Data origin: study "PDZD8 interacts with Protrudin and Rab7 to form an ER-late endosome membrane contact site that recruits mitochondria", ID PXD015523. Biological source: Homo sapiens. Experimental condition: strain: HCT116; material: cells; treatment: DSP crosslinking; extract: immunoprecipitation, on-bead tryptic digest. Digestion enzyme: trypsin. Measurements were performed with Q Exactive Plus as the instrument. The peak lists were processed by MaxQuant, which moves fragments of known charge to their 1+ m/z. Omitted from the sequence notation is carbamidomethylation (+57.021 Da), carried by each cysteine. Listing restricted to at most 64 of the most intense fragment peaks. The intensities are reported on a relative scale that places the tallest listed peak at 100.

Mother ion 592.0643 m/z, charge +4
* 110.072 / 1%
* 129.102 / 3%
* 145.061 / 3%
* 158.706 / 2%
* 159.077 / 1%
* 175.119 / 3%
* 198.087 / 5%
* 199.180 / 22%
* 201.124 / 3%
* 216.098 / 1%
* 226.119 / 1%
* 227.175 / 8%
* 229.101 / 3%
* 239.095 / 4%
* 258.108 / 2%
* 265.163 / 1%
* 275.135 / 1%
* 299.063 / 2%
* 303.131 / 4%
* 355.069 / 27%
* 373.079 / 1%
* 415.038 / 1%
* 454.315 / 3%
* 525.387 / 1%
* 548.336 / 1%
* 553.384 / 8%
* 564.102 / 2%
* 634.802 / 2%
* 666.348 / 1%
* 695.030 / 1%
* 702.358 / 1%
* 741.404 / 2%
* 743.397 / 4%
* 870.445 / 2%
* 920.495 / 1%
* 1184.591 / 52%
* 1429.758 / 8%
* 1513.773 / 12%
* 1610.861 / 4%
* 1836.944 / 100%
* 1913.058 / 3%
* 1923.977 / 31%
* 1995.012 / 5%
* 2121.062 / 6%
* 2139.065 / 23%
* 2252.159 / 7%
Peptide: ILGSASPEEEQEKPILDRPTR (confident)
PTMs: none | Molecular formula: C101H169N29O36 | Calculated monoisotopic mass: 2364.2285 Da | Precursor error: -0.2 ppm | Share of listed intensity explained: 60% | Backbone bonds with an ion: 10 of 20 | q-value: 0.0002 | Taxon: Homo sapiens | Measured neutral mass: 2364.228 Da
Ions assigned:
int GS	145.061
int SA	159.077
y1	175.119
int GSA-H2O	198.087
a2	199.180
int GSA	216.098
b2	227.175
int EQ	258.108
y4++	265.163
int GSAS	303.131
y9++	548.336
y12++	741.404
y14++	870.445
y13	1610.861
b17	1836.944
y16	1923.977
y17	1995.012
y19-H2O	2121.062
y19	2139.065
y20	2252.159